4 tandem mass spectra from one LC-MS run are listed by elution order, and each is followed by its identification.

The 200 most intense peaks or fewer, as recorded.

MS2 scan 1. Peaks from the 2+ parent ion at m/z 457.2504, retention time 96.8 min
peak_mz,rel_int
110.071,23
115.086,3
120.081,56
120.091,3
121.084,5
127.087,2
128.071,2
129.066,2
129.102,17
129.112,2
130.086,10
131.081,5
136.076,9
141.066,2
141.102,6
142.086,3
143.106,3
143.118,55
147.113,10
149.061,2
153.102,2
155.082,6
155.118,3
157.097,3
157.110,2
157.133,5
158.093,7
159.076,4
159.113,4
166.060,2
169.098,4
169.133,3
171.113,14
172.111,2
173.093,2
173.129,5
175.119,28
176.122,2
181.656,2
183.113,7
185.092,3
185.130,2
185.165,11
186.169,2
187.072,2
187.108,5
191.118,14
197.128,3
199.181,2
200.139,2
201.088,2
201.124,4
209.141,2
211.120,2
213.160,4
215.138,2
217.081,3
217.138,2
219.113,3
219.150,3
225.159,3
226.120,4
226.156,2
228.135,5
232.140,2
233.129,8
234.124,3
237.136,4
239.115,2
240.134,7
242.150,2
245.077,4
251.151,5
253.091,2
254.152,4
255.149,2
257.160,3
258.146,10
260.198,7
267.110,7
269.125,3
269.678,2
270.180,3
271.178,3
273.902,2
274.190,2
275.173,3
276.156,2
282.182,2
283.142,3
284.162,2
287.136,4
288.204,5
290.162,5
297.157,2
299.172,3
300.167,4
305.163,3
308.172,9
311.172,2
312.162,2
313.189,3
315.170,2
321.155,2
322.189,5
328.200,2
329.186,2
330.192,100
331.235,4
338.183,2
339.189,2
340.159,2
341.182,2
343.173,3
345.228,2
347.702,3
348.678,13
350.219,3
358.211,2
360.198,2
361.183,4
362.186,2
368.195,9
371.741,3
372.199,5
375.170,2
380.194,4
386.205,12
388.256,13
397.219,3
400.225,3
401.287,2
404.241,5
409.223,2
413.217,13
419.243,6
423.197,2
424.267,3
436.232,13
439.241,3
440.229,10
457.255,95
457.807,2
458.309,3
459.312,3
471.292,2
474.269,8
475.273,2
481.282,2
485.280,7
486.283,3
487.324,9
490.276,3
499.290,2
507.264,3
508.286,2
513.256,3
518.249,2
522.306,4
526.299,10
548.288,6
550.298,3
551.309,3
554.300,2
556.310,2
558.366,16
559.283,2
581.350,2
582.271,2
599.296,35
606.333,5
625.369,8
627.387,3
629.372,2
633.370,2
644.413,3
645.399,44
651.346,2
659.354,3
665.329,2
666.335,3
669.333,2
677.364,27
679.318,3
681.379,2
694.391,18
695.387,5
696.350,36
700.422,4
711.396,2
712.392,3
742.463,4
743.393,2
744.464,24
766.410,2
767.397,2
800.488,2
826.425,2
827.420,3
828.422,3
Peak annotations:
  110.071 immonium H
  129.102 y(1)-H2O
  130.086 y(1)-NH3
  143.118 a(2)
  147.113 y(1)
  153.102 b(2)-H2O
  171.113 b(2)
  257.160 y(2)-H2O
  258.146 y(2)-NH3
  275.173 y(2)
  290.162 b(3)-H2O
  308.172 b(3)
  372.199 y(6)++
  457.255 parent++
  490.276 b(5)-H2O
  507.264 y(4)
  508.286 b(5)
  606.333 y(5)
  743.393 y(6)
  767.397 b(7)
Peptide candidates:
1. GLHVTMQK [near certain, 98%]
Modified residues: none
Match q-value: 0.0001

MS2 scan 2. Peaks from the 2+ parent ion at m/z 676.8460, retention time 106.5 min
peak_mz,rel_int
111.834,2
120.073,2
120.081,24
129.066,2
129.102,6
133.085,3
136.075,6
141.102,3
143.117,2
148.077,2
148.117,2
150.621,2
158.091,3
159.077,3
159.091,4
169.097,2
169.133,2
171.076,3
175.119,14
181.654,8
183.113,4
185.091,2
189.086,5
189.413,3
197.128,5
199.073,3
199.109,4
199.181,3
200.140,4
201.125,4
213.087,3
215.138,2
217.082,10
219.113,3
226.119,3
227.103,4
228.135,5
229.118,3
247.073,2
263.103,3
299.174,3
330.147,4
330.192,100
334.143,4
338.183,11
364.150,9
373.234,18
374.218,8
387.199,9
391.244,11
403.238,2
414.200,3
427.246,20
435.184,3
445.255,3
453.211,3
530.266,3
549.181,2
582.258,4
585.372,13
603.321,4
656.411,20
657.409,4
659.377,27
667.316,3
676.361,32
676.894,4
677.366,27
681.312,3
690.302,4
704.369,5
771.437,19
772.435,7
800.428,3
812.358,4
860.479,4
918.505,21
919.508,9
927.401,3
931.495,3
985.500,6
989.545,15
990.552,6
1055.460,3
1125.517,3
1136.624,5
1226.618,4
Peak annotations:
  120.081 immonium F
  158.091 y(1)-NH3
  175.119 y(1)
  189.086 a(2)
  199.073 b(2)-H2O
  217.082 b(2)
  334.143 int. DFA
  364.150 b(3)
  435.184 b(4)
  582.258 b(5)
  585.372 y(5)
  656.411 y(6)
  657.409 y(6) isotope
  771.437 y(7)
  772.435 y(7) isotope
  918.505 y(8)
  919.508 y(8) isotope
  989.545 y(9)
  990.552 y(9) isotope
  1136.624 y(10)
Peptide candidates:
1. TDFAFDAPTVIR [near certain, 99%]
Modified residues: none
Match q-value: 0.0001

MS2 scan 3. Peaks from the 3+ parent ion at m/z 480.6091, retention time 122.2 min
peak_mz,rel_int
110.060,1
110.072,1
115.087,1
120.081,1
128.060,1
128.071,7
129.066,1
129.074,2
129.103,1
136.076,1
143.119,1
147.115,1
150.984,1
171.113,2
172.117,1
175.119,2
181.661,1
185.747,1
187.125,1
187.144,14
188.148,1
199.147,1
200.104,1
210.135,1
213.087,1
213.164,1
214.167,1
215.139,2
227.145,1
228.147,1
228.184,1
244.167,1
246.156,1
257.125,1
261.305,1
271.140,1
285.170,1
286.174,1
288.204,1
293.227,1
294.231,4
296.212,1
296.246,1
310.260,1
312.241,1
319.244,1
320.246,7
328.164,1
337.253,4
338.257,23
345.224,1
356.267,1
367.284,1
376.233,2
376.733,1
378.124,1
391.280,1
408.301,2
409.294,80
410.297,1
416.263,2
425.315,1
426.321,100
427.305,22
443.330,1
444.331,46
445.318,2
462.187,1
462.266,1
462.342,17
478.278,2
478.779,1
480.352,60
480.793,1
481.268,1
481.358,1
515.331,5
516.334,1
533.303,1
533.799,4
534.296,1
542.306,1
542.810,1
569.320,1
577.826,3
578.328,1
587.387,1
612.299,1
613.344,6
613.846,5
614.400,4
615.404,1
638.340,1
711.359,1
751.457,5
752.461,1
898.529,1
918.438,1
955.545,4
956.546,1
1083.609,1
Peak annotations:
  110.072 immonium H
  120.081 immonium F
  175.119 y(1)
  187.144 a(2)
  188.148 a(2) isotope
  215.139 b(2)
  228.147 y(2)-H2O
  246.156 y(2)
  286.174 b(3)
  345.224 y(3)
  376.233 y(7)++
  376.733 y(7)++ isotope
  416.263 y(4)
  478.278 y(9)++
  478.779 y(9)++ isotope
  515.331 y(5)
  516.334 y(5) isotope
  533.799 y(10)-NH3++
  534.296 y(10)-NH3++ isotope
  542.306 y(10)++
  542.810 y(10)++ isotope
  577.826 y(11)++
  578.328 y(11)++ isotope
  613.344 y(12)++
  613.846 y(12)++ isotope
  614.400 y(6)
  615.404 y(6) isotope
  751.457 y(7)
  752.461 y(7) isotope
  898.529 y(8)
  955.545 y(9)
  956.546 y(9) isotope
  1083.609 y(10)
Peptide candidates:
1. TLAAQGFHVVAVAR [very likely, 90%]
Modified residues: none
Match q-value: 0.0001

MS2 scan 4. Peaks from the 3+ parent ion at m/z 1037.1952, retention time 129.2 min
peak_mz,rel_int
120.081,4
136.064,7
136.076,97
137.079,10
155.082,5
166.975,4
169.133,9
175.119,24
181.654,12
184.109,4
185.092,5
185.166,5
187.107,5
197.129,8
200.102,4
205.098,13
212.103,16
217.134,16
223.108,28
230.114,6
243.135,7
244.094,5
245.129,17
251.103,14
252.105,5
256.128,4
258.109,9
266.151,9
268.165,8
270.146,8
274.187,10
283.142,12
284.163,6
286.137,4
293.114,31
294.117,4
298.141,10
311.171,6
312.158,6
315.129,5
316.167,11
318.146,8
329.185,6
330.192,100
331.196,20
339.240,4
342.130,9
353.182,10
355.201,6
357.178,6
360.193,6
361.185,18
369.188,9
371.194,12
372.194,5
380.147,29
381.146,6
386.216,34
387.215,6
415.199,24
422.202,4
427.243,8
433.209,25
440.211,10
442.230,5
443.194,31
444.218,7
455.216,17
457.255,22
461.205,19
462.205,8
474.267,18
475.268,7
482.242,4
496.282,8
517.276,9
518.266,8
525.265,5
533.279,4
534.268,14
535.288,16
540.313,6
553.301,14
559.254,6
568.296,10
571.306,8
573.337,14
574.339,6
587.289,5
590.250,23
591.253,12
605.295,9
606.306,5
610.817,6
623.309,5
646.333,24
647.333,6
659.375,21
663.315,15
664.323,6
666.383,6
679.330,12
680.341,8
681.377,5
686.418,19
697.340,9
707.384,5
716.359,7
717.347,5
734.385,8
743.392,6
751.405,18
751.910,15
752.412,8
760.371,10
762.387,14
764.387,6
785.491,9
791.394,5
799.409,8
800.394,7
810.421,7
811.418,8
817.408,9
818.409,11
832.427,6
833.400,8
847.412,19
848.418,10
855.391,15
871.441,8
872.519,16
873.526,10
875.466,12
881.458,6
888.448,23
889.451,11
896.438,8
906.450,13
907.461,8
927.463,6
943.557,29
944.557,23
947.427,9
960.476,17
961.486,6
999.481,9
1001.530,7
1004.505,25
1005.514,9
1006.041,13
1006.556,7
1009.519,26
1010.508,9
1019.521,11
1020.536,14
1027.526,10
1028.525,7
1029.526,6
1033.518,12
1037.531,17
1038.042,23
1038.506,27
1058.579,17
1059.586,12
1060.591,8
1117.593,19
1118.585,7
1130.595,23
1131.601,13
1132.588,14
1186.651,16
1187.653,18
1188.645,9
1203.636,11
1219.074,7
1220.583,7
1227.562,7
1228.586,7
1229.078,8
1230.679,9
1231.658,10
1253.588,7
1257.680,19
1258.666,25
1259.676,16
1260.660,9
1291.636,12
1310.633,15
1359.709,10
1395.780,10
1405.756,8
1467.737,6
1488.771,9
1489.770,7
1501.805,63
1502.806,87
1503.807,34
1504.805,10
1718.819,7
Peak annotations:
  120.081 immonium F
  136.076 immonium Y
  137.079 immonium Y isotope
  175.119 y(1)
  266.151 int. PSV-H2O
  270.146 a(3)
  284.163 int. PSV
  298.141 b(3)
  315.129 int. AQD
  316.167 int. PFA
  361.185 y(3)
  371.194 int. PSVS
  372.194 int. PSVS isotope
  380.147 int. SYE
  433.209 a(4)
  443.194 b(4)-H2O
  461.205 b(4)
  462.205 b(4) isotope
  474.267 y(4)
  475.268 y(4) isotope
  559.254 int. PFAQD
  571.306 int. PSVSSL
  573.337 y(5)
  574.339 y(5) isotope
  590.250 b(5)
  591.253 b(5) isotope
  686.418 y(6)
  751.405 y(14)++
  751.910 y(14)++ isotope
  752.412 y(14)++ 2nd isotope
  785.491 y(7)
  855.391 b(8)-H2O
  872.519 y(8)
  873.526 y(8) isotope
  943.557 y(9)
  944.557 y(9) isotope
  1058.579 y(10)
  1059.586 y(10) isotope
  1060.591 y(10) 2nd isotope
  1186.651 y(11)
  1187.653 y(11) isotope
  1203.636 y(23)-NH3++
  1257.680 y(12)
  1260.660 y(24)++
  1501.805 y(14)
  1502.806 y(14) isotope
  1503.807 y(14) 2nd isotope
  1504.805 y(14) 3rd isotope
Peptide candidates:
1. [Gln->pyro-Glu]-QVSYEPSVSSLYTAIPFAQDASVLVIGER [near certain, 99%]
Modified residues: cyclisation to pyroglutamate on the N-terminus
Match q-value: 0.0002
Probable co-eluting peptide: ADAVDDEELLELVEMEVR/2 at m/z 1038.00, with b(3) 258.109, y(2) 274.187, b(4) 357.178, y(4) 534.268, y(5) 663.315, y(6) 762.387, y(7) 875.466, y(8) 1004.505, y(9) 1117.593, y(10) 1230.679, y(12) 1488.771, y(14) 1718.819

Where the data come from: Material from Mycobacterium tuberculosis H37Rv was analysed. Cleavage enzyme: trypsin. Note that the instrument was Orbitrap Eclipse.